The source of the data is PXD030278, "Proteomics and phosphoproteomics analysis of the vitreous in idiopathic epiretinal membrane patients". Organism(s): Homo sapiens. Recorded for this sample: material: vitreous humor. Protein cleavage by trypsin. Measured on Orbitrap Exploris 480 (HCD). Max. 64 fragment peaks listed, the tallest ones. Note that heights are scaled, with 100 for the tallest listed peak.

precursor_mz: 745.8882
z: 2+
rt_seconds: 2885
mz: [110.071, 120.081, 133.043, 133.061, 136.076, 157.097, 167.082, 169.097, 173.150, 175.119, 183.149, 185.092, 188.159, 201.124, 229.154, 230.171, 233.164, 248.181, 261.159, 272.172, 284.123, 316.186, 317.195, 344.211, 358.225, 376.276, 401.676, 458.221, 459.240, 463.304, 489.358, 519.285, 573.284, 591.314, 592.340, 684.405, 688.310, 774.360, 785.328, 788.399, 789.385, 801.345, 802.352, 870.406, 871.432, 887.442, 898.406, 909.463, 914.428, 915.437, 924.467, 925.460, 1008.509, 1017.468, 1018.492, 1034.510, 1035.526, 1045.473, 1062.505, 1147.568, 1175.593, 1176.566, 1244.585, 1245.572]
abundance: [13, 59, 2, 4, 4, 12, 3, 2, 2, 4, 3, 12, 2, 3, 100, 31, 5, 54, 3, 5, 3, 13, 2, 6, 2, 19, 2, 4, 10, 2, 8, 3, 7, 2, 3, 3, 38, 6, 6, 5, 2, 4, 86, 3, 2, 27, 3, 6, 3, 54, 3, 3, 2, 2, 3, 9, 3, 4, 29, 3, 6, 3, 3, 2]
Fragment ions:
120.081	F immonium
157.097	int SP-CO
167.082	int SP-H2O
185.092	int SP
201.124	int LS
229.154	y2
230.171	cleaved tag
233.164	int IF-CO
261.159	int IF
316.186	y3
344.211	b1
459.240	b2
573.284	b3
688.310	b4
774.360	a5
785.328	b5-NH3
802.352	b5
887.442	a6
898.406	b6-NH3
915.437	b6
1034.510	a7
1045.473	b7-NH3
1062.505	b7
1147.568	y10
1175.593	b8
Putative peptide: (+229.16)-NDNDNIFLSPL
Probability correct: 99%
Other contenders: none found
Calculated monoisotopic mass: 1489.7616 Da | Cleavages seen: 9 of 10 | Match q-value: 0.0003 | Protein's organism: Homo sapiens | Cleavage: one end was not made by the enzyme | Order taken from the database: P10-L11